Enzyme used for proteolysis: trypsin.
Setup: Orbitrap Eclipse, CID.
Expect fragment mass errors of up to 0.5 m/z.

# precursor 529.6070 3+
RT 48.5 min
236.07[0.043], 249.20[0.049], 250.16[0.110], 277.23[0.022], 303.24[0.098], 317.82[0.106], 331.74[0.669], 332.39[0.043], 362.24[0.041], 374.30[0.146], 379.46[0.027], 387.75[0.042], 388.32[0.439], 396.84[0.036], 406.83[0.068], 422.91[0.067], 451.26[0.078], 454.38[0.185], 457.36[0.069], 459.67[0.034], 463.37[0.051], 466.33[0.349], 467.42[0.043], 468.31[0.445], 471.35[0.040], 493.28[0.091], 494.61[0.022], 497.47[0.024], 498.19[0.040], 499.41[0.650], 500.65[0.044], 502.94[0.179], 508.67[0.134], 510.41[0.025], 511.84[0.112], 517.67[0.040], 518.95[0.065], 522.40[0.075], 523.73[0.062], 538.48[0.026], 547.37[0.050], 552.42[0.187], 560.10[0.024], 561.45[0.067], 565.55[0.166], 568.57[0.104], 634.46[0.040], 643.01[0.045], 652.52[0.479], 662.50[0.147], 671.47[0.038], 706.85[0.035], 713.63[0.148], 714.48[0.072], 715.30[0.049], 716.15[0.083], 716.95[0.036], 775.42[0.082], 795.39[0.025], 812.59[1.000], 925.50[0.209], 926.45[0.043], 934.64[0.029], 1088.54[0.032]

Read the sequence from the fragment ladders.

The precursor appears at m/z 529.6070 with charge 3+; its neutral mass is 1585.799 Da.

y series, read from the C-terminus, beginning at water plus a proton (19.018):
y 303.24: +284.22 = possibly F + H, or H + M(+15.99), or Q + R
y 466.33: +163.09 = Y
y 565.55: +99.22 = V
y 652.52: +86.97 = S
y 812.59: +160.07 = C(+57.02)
y 925.50: +112.91 = L/I
y 1088.54: +163.04 = Y
Delta mass, final y ion to intact peptide (MH+): 498.27 = possibly G + H, or P + P, after taking off the terminal +304.21

b ladder as read from the N-terminus, with a proton (1.007) as the base:
b1 362.24: +361.23 = G with the terminal +304.21
b2 499.41: +137.17 = H
b3 662.50: +163.09 = Y
b4 775.42: +112.92 = L/I

The steps fix (tmtpro)-GHYLC(cam)SVY[284.22], where a mass stands for residues that they leave open. L is written for L/I.

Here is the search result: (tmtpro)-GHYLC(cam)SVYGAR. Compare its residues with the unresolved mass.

The gap of 284.22 is GAR, calculated 284.160.
Peptide mass: 1585.800 Da (calculated).

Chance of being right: 99%
Matched peaks:
- b2(2+), 250.16
- y3, 303.24
- y6-H2O(2+), 317.82
- b3(2+), 331.74
- b1, 362.24
- b4(2+), 388.32
- y7(2+), 406.83
- y8-H2O(2+), 454.38
- y8(2+), 463.37
- y4, 466.33
- y4 iso1, 467.42
- b5(2+), 468.31
- a2, 471.35
- b2, 499.41
- b6-H2O(2+), 502.94
- b6(2+), 511.84
- b7-H2O(2+), 552.42
- b7(2+), 561.45
- y5, 565.55
- b8(2+), 643.01
- y6, 652.52
- b3, 662.50
- b9(2+), 671.47
- b4, 775.42
- y7, 812.59
- y8, 925.50
- y8 iso1, 926.45
- y9, 1088.54